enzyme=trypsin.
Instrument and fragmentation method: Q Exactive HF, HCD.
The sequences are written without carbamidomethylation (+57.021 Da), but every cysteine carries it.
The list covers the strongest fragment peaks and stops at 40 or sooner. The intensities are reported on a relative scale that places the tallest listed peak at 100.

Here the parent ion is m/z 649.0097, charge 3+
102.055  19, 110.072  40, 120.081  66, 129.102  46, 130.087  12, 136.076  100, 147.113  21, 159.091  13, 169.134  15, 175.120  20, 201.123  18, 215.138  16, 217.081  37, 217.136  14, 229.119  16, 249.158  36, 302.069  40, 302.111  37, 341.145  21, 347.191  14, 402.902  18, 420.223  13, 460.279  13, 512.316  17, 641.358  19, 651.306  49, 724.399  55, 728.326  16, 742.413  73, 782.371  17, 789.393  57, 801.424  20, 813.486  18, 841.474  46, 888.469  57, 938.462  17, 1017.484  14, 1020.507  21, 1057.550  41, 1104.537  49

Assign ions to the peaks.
{"y(1) +K": 147.113, "y(3) +AE": 347.191, "y(4) +L": 460.279, "y(7) +DDV": 789.393, "y(8) +V": 888.469, "y(10) +SE": 1104.537, "b(4)": 512.316, "b(5) +E": 641.358, "b(6) +T": 742.413, "b(7) +V": 841.474, "b(9) +SE": 1057.550, "y(1)-H2O": 129.102, "y(1)-NH3": 130.087, "b(6)-H2O": 724.399, "a(7)": 813.486, "imm. E": 102.055}

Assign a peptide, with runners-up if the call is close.
RELIETVSEVDDVLAEK
Assignment confidence: 99%